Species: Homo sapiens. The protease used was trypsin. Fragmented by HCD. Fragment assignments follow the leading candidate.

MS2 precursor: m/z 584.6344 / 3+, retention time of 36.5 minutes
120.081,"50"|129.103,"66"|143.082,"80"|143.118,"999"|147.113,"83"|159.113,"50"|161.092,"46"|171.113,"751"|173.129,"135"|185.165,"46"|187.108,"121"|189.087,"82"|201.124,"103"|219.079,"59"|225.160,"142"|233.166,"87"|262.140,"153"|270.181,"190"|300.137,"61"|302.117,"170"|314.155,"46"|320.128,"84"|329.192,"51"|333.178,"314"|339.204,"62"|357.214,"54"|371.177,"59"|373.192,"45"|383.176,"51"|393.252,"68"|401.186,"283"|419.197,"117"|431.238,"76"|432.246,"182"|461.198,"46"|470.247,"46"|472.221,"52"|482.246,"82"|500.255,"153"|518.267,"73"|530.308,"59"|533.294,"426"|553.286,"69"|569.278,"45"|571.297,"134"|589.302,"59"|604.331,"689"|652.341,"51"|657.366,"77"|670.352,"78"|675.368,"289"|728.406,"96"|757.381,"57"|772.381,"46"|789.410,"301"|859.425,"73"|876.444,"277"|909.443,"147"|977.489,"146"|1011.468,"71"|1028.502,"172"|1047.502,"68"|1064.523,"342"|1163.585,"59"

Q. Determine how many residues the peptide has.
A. 18 residues.

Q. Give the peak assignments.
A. 147.113: y1 +K, 262.140: y2 +D, 333.178: y3 +A, 432.246: y4 +V, 533.294: y5 +T, 604.331: y6 +A, 675.368: y7 +A, 789.410: y8 +N, 977.489: y10 +TS, 1064.523: y11 +S, 1163.585: y12 +V, 171.113: b2 +AV, 270.181: b3 +V, 357.214: b4 +S, 589.302: b6 +MT, 876.444: b9 +VST, 129.103: y1-18, 772.381: y8-17, 859.425: y9-17, 1047.502: y11-17, 339.204: b4-18, 470.247: b5-18, 571.297: b6-18, 143.118: a2, 143.082: internal AA, 159.113: internal VS-28, 161.092: internal ST-28, 173.129: internal TV-28, 187.108: internal VS, 189.087: internal ST, 201.124: internal TV, 219.079: internal SM, 302.117: internal SMT-18, 320.128: internal SMT, 419.197: internal VSMT

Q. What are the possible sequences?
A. AVVSMTVSTSNAATVADK
ID confidence: confident
Lower-ranked matches: none close

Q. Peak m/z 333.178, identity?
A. The ion y3 accounts for m/z 333.178: the last 3 residues (ADK), charge 1+.